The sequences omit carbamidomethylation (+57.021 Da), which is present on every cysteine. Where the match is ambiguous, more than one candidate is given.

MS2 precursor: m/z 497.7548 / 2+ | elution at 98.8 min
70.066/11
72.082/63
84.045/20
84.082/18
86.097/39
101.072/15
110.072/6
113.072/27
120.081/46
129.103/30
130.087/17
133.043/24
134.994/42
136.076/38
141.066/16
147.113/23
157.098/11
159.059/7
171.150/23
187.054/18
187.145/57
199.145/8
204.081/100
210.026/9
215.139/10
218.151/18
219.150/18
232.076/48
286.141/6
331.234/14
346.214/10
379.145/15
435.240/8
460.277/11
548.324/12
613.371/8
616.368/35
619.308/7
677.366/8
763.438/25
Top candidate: CAFGVELAK
Estimated probability: 50%
Alternatives: CAFGVEIAK (50%)
Precursor neutral mass: 993.495 Da
Annotated peaks, taking the likeliest candidate:
* 147.113 = y1
* 218.151 = y2
* 331.234 = y3
* 460.277 = y4
* 616.368 = y6
* 763.438 = y7
* 232.076 = b2
* 379.145 = b3
* 129.103 = y1-H2O
* 130.087 = y1-NH3
* 133.043 = a1
* 204.081 = a2
* 157.098 = int(GV)
* 286.141 = int(GVE)
* 72.082 = imm V
* 84.045 = imm E-H2O
* 84.082 = imm K-NH3
* 86.097 = imm L/I
* 120.081 = imm F

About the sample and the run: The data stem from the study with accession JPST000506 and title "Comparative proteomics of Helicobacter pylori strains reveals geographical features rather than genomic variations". Conditions of this sample: organism: Helicobacter pylori. Protease: trypsin.